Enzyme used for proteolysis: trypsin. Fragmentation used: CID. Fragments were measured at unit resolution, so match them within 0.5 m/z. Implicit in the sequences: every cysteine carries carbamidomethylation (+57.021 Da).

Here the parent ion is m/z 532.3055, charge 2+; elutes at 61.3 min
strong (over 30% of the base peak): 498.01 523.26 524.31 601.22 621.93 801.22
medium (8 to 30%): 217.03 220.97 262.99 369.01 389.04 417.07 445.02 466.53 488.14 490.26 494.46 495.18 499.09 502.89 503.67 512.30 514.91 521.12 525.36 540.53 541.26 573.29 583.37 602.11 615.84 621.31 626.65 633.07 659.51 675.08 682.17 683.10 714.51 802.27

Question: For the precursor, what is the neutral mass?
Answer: Neutral mass: 1062.596 Da; formula: (m/z − 1.00728) × 2.

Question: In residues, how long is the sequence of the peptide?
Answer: 9 residues long.

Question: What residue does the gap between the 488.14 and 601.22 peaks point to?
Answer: The match is leucine or isoleucine (L/I): gap 113.08, residue mass 113.08.

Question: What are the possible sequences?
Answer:
1. FDSLLVELK: confident

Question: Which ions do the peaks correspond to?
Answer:
  262.99 b2
  389.04 y3
  445.02 b4-H2O
  488.14 y4
  523.26 parent-H2O^2
  601.22 y5
  602.11 y5+i
  801.22 y7
  802.27 y7+i

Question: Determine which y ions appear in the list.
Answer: y3, y4, y5 and y7.

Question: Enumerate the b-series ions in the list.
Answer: b2.